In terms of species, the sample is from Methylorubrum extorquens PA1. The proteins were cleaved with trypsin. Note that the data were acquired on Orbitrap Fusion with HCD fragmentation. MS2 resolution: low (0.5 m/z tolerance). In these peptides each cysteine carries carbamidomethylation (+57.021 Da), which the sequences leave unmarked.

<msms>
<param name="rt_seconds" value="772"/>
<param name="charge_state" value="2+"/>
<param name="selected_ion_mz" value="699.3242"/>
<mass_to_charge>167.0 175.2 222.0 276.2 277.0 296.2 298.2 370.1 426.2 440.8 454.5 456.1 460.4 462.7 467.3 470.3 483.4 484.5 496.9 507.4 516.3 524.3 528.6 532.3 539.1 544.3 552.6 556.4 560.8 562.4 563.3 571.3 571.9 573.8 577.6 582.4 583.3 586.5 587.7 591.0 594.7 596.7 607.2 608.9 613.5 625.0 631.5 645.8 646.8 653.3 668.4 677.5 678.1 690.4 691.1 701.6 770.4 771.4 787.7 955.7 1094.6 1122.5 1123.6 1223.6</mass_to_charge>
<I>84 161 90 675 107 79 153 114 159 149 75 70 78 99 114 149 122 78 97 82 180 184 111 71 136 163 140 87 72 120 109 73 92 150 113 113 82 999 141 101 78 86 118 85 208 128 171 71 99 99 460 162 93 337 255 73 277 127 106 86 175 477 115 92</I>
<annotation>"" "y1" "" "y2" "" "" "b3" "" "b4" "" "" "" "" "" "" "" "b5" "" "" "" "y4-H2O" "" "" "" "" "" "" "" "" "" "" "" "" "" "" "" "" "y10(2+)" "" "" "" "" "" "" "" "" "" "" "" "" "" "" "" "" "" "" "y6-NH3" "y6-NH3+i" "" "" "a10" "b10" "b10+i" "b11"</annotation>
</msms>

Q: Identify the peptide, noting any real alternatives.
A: (pyro)-QDAQGQPREETR 99%

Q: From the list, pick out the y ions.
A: y1, y2 and y10.

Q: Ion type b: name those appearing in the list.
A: b3, b4, b5, b10 and b11.

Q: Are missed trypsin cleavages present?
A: Missed cleavage count: 1; located after R8.

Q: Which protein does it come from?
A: GTPase Era (era, A0A1P8QUH7), residues 21 to 32.